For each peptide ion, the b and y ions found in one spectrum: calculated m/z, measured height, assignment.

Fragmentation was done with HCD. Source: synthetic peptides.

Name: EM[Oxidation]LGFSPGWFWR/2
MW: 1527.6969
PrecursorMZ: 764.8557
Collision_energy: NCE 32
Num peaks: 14
175.119 12 y1
277.085 31 b2
361.198 7 y2
390.169 4 b3
424.714 5 y6++
447.191 2 b4
508.267 14 y3
694.346 4 y4
751.367 7 y5
848.420 100 y6
935.452 70 y7
1082.521 24 y8
1139.542 70 y9
1252.626 46 y10

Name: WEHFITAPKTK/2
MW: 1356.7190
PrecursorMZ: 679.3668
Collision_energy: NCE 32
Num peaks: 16
147.113 56 y1
248.160 46 y2
316.129 10 b2
453.188 89 b3
473.308 61 y4
521.806 100 y9++
544.345 20 y5
586.327 7 y10++
600.257 29 b4
645.393 46 y6
713.341 15 b5
758.477 61 y7
814.388 9 b6
885.425 18 b7
905.545 64 y8
1042.604 24 y9

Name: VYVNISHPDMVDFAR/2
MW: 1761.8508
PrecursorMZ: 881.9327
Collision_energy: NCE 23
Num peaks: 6
393.224 33 y3
750.867 67 y13++
813.425 67 b7
950.440 100 y8
1087.499 33 y9
1174.531 67 y10

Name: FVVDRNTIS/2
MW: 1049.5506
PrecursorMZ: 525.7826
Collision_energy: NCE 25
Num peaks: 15
106.050 15 y1
247.144 43 b2
346.213 2 b3
402.714 5 y7++
416.719 33 b7++
461.239 2 b4
473.261 12 b8++
590.326 2 y5
617.341 3 b5
705.353 21 y6
731.383 5 b6
804.421 100 y7
832.431 62 b7
903.489 6 y8
945.515 12 b8

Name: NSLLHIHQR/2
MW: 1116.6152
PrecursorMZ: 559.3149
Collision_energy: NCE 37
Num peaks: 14
175.119 45 y1
202.082 39 b2
303.178 25 y2
315.166 42 b3
345.693 30 y5++
402.235 8 y6++
440.236 75 y3
458.777 6 y7++
502.293 7 y8++
553.320 71 y4
565.309 10 b5
690.379 100 y5
803.464 64 y6
916.548 18 y7

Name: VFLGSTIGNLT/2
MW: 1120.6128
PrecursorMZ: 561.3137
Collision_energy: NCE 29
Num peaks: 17
120.066 68 y1
233.150 31 y2
247.144 100 b2
347.193 3 y3
360.228 14 b3
404.214 5 y4
417.250 9 b4
504.282 4 b5
517.298 5 y5
605.329 12 b6
618.346 5 y6
718.413 11 b7
762.399 4 y8
775.435 10 b8
875.483 5 y9
889.478 33 b9
1002.562 15 b10

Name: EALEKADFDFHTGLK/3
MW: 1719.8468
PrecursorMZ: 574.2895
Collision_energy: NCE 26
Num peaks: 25
147.113 32 y1
201.087 35 b2
278.166 29 y5++
317.218 13 y3
351.700 100 y6++
409.214 13 y7++
418.266 35 y4
482.748 58 y8++
540.261 13 y9++
555.325 45 y5
575.780 29 y10++
639.828 58 y11++
702.393 29 y6
704.349 48 y12++
731.336 6 b13++
757.373 16 b7
760.891 87 y13++
787.878 23 b14++
796.409 26 y14++
817.420 29 y7
964.489 10 y8
1019.468 19 b9
1079.516 6 y9
1150.553 13 y10
1166.536 3 b10

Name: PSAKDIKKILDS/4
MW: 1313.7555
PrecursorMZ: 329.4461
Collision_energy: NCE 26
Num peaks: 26
106.050 100 y1
185.092 20 b2
192.616 8 b4++
221.077 17 y2
247.482 3 b7+++
250.129 68 b5++
256.129 10 b3
306.671 2 b6++
327.875 5 b9+++
365.569 15 b10+++
370.719 5 b7++
384.224 8 b4
403.912 39 b11+++
406.575 8 y11+++
408.763 31 y7++
434.766 10 b8++
466.277 4 y8++
491.308 20 b9++
499.251 35 b5
530.324 3 y9++
547.850 17 b10++
565.843 6 y10++
575.340 10 y5
612.335 6 b6
703.435 8 y6
740.430 4 b7

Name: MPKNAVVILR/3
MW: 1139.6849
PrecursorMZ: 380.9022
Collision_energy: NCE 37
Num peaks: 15
175.119 85 y1
229.101 3 b2
271.641 2 b5++
288.203 45 y2
357.195 5 b3
401.287 76 y3
456.803 1 y8++
471.238 6 b4
500.355 100 y4
542.276 20 b5
599.424 10 y5
641.344 7 b6
670.461 11 y6
784.504 29 y7
912.599 4 y8

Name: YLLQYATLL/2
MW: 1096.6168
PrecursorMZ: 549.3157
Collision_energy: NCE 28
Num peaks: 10
132.102 100 y1
245.186 41 y2
277.155 29 b2
346.234 6 y3
390.239 9 b3
518.297 17 b4
681.361 16 b5
752.398 14 b6
853.445 19 b7
966.529 8 b8